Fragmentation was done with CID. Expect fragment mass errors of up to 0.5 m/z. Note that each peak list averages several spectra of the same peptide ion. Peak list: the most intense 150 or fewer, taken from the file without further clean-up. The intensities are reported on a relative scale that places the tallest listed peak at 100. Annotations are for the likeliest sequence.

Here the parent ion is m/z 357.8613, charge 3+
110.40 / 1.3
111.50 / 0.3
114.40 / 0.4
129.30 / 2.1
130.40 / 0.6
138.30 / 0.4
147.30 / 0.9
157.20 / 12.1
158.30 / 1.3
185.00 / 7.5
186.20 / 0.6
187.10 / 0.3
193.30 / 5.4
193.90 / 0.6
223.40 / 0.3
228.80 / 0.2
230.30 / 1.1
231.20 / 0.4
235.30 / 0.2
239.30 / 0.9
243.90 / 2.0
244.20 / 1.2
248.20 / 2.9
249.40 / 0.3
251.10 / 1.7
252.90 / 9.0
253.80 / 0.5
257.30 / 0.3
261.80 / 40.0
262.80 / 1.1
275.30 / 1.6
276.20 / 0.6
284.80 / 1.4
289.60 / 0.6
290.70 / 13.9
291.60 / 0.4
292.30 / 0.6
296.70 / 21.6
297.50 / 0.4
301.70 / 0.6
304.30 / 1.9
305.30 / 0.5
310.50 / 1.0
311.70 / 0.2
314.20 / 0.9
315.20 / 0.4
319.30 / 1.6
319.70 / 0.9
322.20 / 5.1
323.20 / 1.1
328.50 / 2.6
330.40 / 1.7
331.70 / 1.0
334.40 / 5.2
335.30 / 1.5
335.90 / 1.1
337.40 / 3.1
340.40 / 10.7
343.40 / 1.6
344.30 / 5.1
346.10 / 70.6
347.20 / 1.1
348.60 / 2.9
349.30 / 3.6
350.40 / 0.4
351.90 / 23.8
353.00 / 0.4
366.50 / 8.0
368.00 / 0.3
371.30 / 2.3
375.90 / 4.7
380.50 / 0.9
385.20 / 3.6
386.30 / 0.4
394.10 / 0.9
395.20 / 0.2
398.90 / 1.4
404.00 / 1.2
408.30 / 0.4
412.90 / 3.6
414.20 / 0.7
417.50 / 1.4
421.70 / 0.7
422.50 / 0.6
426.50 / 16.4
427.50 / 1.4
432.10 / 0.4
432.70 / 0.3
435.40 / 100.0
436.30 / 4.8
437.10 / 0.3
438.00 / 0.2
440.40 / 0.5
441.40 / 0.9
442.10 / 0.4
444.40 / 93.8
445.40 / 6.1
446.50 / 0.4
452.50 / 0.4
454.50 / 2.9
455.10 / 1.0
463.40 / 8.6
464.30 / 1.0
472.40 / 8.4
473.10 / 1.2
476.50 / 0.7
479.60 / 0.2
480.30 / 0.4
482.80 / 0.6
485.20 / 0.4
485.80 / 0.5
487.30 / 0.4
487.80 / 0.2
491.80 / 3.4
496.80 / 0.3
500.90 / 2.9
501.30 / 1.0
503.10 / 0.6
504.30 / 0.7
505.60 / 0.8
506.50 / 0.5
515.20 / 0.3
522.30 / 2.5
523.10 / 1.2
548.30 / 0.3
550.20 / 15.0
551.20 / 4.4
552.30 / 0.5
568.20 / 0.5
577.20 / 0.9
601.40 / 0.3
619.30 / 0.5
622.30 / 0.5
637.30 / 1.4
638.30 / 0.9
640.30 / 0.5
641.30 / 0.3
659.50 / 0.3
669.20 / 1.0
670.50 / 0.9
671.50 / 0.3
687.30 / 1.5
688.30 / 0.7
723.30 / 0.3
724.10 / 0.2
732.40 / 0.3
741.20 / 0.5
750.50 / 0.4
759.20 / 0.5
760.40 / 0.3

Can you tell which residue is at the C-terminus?
Residue: lysine (K).

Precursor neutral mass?
With 1.00728 as the proton mass, (m/z − 1.00728) × 3 = 1070.562 Da.

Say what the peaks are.
y(2) (248.20); y(3) (385.20); y(3)++ (193.30); y(4) (522.30); y(4)++ (261.80); y(6)++ (375.90); y(7)++ (444.40); y(7)+++ (296.70); y(8)++ (500.90); b(2) (185.00); b(3) (322.20); b(5) (550.20); b(6)++ (344.30); b(7)++ (412.90); b(8)++ (463.40); y(4)-H2O++ (252.90); y(7)-H2O+++ (290.70); a(2) (157.20); b(4) or y(7)-H2O++ (435.40); precursor-H2O+++ (351.90); y(3) isotope (386.30); b(5) isotope (551.20)

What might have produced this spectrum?
AIHLDHHTK
Confidence in the match: 99%